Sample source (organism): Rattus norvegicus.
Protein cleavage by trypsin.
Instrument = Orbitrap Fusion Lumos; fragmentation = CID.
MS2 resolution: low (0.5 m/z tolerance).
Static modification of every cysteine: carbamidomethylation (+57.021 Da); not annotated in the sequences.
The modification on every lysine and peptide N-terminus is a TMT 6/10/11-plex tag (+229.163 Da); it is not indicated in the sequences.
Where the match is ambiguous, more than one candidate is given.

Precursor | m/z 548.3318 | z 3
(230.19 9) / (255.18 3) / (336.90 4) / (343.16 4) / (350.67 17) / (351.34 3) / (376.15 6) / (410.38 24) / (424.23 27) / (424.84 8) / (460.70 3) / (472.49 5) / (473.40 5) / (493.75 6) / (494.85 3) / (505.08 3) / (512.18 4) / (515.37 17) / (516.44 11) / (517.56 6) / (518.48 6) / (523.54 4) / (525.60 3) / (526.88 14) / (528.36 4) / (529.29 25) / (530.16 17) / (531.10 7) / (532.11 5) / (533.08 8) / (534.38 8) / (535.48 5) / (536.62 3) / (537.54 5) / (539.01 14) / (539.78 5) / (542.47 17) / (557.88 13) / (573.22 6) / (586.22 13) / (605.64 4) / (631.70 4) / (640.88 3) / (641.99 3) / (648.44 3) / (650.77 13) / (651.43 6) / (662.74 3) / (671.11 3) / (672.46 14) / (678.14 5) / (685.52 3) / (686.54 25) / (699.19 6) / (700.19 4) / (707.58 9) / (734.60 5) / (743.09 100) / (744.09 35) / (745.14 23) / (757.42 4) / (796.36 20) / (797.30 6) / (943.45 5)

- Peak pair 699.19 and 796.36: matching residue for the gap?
  A residue mass of 97.05, that of proline (P), matches the observed gap of 97.17.

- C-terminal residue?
  Arginine, R.

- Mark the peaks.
  586.22 [y5] | 699.19 [y6] | 796.36 [y7] | 943.45 [y8] | 650.77 [y9(2+)] | 343.16 [b1] | 424.23 [b3(2+)] | 557.88 [b6(2+)] | 686.54 [b8(2+)] | 672.46 [a2] | 350.67 [b2(2+) or y6(2+)] | 529.29 [y4 or b5(2+)] | 542.47 [p-H2O(3+)] | 700.19 [y6 isotope] | 797.30 [y7 isotope]

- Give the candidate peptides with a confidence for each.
  LKFPLGPCPR
Est. probability: 99%
Lower-ranked matches: n/a